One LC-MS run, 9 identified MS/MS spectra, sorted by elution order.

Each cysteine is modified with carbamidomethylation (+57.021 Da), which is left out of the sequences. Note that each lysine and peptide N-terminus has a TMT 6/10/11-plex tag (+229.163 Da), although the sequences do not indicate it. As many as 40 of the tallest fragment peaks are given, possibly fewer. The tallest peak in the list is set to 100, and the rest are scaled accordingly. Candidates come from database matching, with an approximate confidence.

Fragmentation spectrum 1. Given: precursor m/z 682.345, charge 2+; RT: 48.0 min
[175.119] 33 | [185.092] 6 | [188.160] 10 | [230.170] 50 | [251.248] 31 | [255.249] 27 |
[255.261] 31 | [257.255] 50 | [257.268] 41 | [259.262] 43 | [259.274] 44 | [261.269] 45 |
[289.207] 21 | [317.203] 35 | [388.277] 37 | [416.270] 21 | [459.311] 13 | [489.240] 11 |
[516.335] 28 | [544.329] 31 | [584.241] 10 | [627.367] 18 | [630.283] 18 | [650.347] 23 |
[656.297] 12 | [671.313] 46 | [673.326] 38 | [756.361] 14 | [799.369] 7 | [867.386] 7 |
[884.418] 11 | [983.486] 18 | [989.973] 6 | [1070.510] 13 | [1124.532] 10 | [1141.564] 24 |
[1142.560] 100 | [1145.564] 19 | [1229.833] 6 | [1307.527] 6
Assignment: SVQM(+15.99)PSANER
Conf.: 0.99
Lower-ranked matches: none
Assignments:
y1 175.119
whole tag 230.170
a1 289.207
b1 317.203
a2 388.277
b2 416.270
y4 489.240
a3 516.335
b3 544.329
b4-CH4SO 627.367
prec-CH4SO^2 650.347
y6-NH3 656.297
y6 673.326
y7-CH4SO 756.361
y8-CH4SO 884.418
y9-CH4SO 983.486

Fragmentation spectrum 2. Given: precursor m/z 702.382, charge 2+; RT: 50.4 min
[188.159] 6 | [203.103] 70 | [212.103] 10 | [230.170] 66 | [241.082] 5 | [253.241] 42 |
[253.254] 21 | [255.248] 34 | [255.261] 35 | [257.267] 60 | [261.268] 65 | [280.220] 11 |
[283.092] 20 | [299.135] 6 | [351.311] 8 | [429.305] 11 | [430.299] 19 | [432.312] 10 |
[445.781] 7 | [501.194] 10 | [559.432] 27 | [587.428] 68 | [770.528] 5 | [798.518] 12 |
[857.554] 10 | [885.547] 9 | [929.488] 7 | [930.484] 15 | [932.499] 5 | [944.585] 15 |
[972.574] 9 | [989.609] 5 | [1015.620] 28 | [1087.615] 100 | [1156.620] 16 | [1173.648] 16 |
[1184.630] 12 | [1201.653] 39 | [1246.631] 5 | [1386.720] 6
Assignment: KPNSSDNPS
Conf.: 0.99
Lower-ranked matches: none
Assignments:
y2 203.103
whole tag 230.170
y3-H2O 299.135
y5-H2O 501.194
a1 559.432
b1 587.428
a3 770.528
b3 798.518
a4 857.554
b4 885.547
a5 944.585
b5 972.574
b6 1087.615
b7-NH3 1184.630
b7 1201.653

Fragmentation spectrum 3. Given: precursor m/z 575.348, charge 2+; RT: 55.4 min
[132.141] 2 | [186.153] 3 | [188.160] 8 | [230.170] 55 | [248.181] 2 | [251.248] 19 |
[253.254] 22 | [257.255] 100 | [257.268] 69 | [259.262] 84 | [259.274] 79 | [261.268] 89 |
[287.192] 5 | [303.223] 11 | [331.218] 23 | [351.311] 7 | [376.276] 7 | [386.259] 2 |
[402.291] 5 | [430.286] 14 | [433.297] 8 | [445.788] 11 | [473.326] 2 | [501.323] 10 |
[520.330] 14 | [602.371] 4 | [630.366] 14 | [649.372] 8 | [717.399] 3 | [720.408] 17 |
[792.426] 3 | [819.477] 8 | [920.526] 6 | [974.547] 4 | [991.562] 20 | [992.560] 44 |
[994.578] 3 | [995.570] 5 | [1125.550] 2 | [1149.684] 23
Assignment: TVAESGK
Conf.: 0.99
Lower-ranked matches: none
Assignments:
whole tag 230.170
a1 303.223
b1 331.218
y1 376.276
a2 402.291
b2 430.286
y2 433.297
a3 473.326
b3 501.323
y3 520.330
a4 602.371
b4 630.366
y4 649.372
b5 717.399
y5 720.408
y6 819.477
prec 1149.684

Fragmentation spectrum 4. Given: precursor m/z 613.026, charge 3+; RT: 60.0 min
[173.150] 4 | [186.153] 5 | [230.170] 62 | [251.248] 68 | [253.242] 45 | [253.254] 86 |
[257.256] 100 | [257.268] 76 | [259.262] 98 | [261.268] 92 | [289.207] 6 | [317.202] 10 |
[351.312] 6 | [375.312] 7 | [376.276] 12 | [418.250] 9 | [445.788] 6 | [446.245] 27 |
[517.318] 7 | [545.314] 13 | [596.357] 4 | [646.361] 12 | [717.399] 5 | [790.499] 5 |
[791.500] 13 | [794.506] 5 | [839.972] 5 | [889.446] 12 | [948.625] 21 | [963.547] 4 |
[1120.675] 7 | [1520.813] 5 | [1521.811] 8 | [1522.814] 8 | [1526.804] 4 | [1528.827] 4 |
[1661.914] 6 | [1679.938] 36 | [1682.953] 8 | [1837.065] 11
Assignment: SEVTAGDGGTKK
Conf.: 0.99
Lower-ranked matches: none
Assignments:
whole tag 230.170
a1 289.207
b1 317.202
y1 376.276
a2 418.250
b2 446.245
a3 517.318
b3 545.314
y8^2 596.357
b4 646.361
b5 717.399
b7 889.446
y5 948.625
y7 1120.675
prec 1837.065

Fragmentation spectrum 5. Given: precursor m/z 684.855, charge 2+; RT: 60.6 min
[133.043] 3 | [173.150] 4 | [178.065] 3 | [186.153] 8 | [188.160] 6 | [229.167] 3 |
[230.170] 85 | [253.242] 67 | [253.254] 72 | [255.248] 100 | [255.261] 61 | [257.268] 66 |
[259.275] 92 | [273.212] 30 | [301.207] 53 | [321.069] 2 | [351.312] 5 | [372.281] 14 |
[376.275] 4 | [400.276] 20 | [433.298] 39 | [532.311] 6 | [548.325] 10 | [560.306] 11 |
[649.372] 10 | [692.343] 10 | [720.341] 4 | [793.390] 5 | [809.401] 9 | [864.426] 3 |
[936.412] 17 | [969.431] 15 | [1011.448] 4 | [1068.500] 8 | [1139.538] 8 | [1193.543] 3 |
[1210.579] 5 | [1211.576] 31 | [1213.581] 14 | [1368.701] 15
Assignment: AVCCTDGK
Conf.: 0.99
Lower-ranked matches: none
Assignments:
Imm-C(cam) 133.043
whole tag 230.170
a1 273.212
b1 301.207
a2 372.281
y1 376.275
b2 400.276
y2 433.298
a3 532.311
y3 548.325
b3 560.306
y4 649.372
a4 692.343
b4 720.341
y5 809.401
b6 936.412
y6 969.431
y7 1068.500
prec 1368.701

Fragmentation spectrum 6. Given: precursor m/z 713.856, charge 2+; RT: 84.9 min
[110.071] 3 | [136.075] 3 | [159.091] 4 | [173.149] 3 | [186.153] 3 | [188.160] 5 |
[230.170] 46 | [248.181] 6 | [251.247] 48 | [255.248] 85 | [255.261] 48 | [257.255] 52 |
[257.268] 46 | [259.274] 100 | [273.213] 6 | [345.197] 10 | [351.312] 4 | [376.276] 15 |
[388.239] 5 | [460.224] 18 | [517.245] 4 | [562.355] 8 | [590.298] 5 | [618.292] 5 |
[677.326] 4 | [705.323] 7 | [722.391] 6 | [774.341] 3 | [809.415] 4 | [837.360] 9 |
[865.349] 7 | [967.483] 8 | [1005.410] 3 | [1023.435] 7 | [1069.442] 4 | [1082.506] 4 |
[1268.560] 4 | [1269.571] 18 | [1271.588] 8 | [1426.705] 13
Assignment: DDGTSCWK
Conf.: 0.99
Lower-ranked matches: none
Assignments:
Imm-W 159.091
whole tag 230.170
b1 345.197
y1 376.276
b2 460.224
b3 517.245
y2 562.355
a4 590.298
b4 618.292
a5 677.326
b5 705.323
y3 722.391
y4 809.415
a6 837.360
b6 865.349
y6 967.483
y7 1082.506
prec 1426.705

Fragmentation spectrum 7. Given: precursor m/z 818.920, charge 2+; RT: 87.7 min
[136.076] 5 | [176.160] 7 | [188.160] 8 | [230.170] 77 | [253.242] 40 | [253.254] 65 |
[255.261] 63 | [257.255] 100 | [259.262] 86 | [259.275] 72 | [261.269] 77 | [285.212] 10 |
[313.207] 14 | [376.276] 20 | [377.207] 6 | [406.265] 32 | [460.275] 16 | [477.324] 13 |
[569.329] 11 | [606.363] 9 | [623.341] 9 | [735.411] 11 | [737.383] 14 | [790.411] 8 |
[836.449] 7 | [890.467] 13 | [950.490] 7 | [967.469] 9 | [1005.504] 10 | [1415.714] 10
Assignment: M(+15.99)FYNTEETK
Conf.: 0.90
Lower-ranked matches: none
Assignments:
Imm-Y 136.076
whole tag 230.170
y1 376.276
b1 377.207
b2-CH4SO 460.275
y2 477.324
y3 606.363
b3-CH4SO 623.341
y4 735.411
b4-CH4SO 737.383
y5 836.449
y6 950.490
b6-CH4SO 967.469

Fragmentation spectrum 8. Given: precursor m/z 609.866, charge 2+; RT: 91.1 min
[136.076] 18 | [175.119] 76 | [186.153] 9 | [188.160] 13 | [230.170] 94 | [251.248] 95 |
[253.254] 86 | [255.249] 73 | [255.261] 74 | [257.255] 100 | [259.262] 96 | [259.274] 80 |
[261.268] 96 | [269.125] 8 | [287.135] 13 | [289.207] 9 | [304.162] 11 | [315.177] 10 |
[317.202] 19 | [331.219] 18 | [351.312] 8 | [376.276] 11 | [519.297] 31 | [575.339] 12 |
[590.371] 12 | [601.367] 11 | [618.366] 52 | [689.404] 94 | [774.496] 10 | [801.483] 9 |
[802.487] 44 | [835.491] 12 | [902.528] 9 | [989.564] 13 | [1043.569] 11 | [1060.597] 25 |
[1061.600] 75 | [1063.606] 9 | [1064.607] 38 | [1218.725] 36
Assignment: STTVALIER
Conf.: 0.99
Lower-ranked matches: none
Assignments:
y1 175.119
whole tag 230.170
y2-NH3 287.135
a1 289.207
y2 304.162
b1 317.202
b3 519.297
a4 590.371
y5 601.367
b4 618.366
b5 689.404
a6 774.496
y7 801.483
b6 802.487
y8 902.528
prec 1218.725

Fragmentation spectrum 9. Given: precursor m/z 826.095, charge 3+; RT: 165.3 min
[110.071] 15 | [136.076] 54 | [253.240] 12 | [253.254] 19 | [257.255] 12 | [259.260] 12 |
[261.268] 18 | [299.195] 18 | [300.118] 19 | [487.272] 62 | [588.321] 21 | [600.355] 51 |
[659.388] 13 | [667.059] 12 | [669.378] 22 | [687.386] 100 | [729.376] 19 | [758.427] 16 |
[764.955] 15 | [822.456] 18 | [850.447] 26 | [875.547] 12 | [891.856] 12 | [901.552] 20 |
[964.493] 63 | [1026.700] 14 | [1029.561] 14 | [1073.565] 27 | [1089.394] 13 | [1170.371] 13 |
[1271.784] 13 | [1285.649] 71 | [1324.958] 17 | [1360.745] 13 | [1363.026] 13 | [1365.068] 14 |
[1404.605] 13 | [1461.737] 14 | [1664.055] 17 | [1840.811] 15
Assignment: AADLSYNVQPDSVEGIWNLR
Conf.: 0.90
Lower-ranked matches: none
Assignments:
Imm-Y 136.076
internal PDS 300.118
b3 487.272
y4 588.321
b4 600.355
a5 659.388
b5-H2O 669.378
b5 687.386
y6 758.427
a6 822.456
b6 850.447
b7 964.493
y9 1073.565
y11 1285.649

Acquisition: Sampled organism(s): Mytilus galloprovincialis. Experimental condition: material: oocytes; multiplexed conditions: seawater control, DMSO 1.5 M, ethylene glycol 1.5 M, each cryoprotectant with flash freezing or monitored slow freezing; fraction: 4. Enzyme used for proteolysis: trypsin. MS instrument: LTQ Orbitrap Elite.